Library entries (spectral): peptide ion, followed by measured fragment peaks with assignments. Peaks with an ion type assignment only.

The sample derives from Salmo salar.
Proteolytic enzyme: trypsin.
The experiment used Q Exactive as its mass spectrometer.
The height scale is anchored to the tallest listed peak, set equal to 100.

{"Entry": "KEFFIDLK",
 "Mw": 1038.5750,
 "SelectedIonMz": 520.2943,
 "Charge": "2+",
 "mzs": [260.20,375.22,405.21,488.31,635.38,665.37,780.39,782.44,893.47,911.49],
 "intensities": [100,33,14,13,13,8,18,29,3,22],
 "ion": ["y2+","y3+","b3+","y4+","y5+","b5+","b6+","y6+","b7+","y7+"]}
Assignment confidence: secure

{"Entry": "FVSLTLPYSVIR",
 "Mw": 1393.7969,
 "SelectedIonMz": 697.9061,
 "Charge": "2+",
 "mzs": [173.13,175.12,201.12,219.15,247.14,284.16,302.17,316.17,334.18,348.16,447.22,560.31,637.37,717.40,734.42,847.50,948.55,1061.64,1130.66,1148.67],
 "intensities": [12,20,12,56,22,16,8,20,11,6,4,3,4,10,100,31,41,11,4,62],
 "ion": ["SL-CO internal","y1+","SL internal","a2+","b2+","SLT-H2O internal","SLT internal","b3-H2O+","b3+","PYS internal","PYSV internal","PYSVI internal","y5+","y6-NH3+","y6+","y7+","y8+","y9+","y10-H2O+","y10+"]}
Assignment confidence: secure

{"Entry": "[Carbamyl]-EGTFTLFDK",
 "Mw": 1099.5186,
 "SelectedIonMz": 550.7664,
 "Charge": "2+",
 "mzs": [173.06,215.14,230.08,262.14,313.11,331.12,409.21,455.74,522.29,605.33,623.34,770.40,871.45,910.46,928.47],
 "intensities": [79,23,20,71,19,14,100,6,45,3,67,37,12,12,31],
 "ion": ["b1+","TL internal","b2+","y2+","b3-H2O+","b3+","y3+","y8-H2O++","y4+","y5-H2O+","y5+","y6+","y7+","y8-H2O+","y8+"]}
Assignment confidence: probable

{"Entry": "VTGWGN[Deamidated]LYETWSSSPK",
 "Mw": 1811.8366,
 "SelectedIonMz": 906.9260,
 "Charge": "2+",
 "mzs": [159.09,244.16,505.26,691.34,792.39,921.43,1084.49,1197.58,1312.61,1351.60,1369.63,1612.74],
 "intensities": [95,47,35,35,46,39,100,32,26,9,59,7],
 "ion": ["imm. W","y2+","y5+","y6+","y7+","y8+","y9+","y10+","y11+","y12-H2O+","y12+","y14+"]}
Assignment confidence: secure